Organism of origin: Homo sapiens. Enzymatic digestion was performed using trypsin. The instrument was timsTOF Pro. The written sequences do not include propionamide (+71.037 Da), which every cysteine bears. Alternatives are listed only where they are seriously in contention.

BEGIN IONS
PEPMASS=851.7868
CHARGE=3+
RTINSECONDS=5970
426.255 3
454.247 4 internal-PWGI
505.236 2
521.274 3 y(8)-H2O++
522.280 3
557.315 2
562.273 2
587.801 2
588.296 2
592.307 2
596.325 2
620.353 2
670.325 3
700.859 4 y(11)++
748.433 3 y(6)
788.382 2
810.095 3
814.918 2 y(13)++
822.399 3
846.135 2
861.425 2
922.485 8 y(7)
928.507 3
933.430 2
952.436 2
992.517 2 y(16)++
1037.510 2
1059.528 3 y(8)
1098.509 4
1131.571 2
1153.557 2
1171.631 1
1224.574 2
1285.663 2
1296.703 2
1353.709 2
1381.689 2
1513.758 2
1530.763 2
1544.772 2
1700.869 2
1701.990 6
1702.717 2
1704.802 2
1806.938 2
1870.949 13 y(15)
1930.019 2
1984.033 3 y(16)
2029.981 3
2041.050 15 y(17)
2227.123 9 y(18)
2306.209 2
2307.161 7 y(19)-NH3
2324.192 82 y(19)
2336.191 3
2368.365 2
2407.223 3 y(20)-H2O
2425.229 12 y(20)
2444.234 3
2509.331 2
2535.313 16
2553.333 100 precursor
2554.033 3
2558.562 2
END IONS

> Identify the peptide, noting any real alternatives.
KTPWGIIEVENLNHCEFALLR, high